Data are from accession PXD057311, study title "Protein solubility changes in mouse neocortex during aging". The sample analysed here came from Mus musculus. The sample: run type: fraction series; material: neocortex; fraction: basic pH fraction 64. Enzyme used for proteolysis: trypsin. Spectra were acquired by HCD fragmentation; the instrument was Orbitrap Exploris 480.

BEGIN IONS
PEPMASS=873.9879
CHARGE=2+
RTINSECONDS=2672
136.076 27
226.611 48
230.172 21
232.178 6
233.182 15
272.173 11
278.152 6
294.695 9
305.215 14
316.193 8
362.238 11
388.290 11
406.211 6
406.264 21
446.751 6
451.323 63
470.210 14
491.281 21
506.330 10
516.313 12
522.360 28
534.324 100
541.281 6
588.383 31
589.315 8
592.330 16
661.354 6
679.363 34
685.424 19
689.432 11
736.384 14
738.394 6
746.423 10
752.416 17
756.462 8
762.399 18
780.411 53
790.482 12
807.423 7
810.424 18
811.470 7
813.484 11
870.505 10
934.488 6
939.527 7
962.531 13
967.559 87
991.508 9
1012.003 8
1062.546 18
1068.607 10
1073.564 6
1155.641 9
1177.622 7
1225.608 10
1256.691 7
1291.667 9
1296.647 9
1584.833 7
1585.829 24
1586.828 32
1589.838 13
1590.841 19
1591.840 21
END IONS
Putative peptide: [+304.2071]-GETSTPGGAYAK[+304.2071] (confidence 99%)
Elemental formula: C64[13C]14H125N15[15N]4O25 | Calculated monoisotopic mass: 1745.9445 Da | Backbone bonds with an ion: 11 of 11 | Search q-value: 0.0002 | From protein: G-protein coupled receptor-associated sorting protein 1 (Gprasp1, Q5U4C1) | Measured neutral mass: 1745.961 Da
Peak assignments: [(451.323, "y1"), (522.360, "y2"), (685.424, "y3"), (756.462, "y4"), (813.484, "y5"), (870.505, "y6"), (967.559, "y7"), (1068.607, "y8"), (1155.641, "y9"), (1256.691, "y10"), (362.238, "b1"), (491.281, "b2"), (592.330, "b3"), (679.363, "b4"), (780.411, "b5"), (934.488, "b7"), (991.508, "b8"), (1062.546, "b9"), (1225.608, "b10"), (1296.647, "b11"), (661.354, "b4-H2O"), (762.399, "b5-H2O"), (752.416, "a5"), (136.076, "imm Y"), (305.215, "cleaved tag")]
Likely also present: [+304.2071]-TQPPM[+15.9949]QYYNSQGDTTHK[+304.2071]/3 at m/z 874.11, with b2 534.324, y2 588.383, y3 689.432, y4 790.482, y6 962.531, y8 1177.622, y9 1291.667